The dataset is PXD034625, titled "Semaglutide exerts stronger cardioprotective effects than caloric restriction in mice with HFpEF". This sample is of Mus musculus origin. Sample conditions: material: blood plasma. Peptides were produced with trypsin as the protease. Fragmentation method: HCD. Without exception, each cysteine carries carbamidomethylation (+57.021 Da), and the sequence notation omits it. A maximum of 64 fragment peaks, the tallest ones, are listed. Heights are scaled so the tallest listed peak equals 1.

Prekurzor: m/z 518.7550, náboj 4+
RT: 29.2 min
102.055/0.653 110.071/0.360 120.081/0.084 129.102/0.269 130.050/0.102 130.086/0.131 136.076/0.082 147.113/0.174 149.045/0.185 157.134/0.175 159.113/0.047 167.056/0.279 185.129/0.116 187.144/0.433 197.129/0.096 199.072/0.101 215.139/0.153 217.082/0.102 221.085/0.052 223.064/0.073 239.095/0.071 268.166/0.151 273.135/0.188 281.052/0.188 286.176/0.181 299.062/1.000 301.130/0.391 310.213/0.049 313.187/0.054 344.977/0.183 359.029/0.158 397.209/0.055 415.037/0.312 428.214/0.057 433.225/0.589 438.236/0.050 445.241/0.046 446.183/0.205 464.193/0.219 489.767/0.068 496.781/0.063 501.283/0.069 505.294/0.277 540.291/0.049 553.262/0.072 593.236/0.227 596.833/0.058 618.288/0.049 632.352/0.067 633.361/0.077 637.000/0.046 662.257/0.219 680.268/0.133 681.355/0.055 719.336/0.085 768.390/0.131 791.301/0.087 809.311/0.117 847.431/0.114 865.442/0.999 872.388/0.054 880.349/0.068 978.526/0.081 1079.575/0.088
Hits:
- HYYESEALTIPSKDW[Trp->Kynurenin]TK (90%)
Calculated mass: 2070.9898 Da
Matched intensity: 69%
Bond coverage: 14 of 16
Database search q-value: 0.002
Residues the ladder does not order: H1-Y2, W15-T16
Peak identities: immonium E 102.055, immonium H 110.071, y1-H2O 129.102, y1-NH3 130.086, immonium Y 136.076, y1 147.113, int AL-CO 157.134, int AL 185.129, int LT-CO 187.144, int LT-H2O 197.129, int ES-H2O 199.072, int LT 215.139, int ES 217.082, int ALT-H2O 268.166, a2 273.135, int ALT 286.176, b2 301.130, int PSK 313.187, int PSKD 428.214, y7²⁺ 433.225, y3 438.236, b3-H2O 446.183, b3 464.193, y8²⁺ 489.767, y9²⁺ 540.291, y4 553.262, b4 593.236, y10²⁺ 596.833, int PSKDW[Trp->Kynurenin] 618.288, y11²⁺ 632.352, b5-H2O 662.257, b5 680.268, y5 681.355, int PSKDW[Trp->Kynurenin]T 719.336, y6 768.390, b6-H2O 791.301, b6 809.311, y7-H2O 847.431, y7 865.442, b7 880.349, y8 978.526, y9 1079.575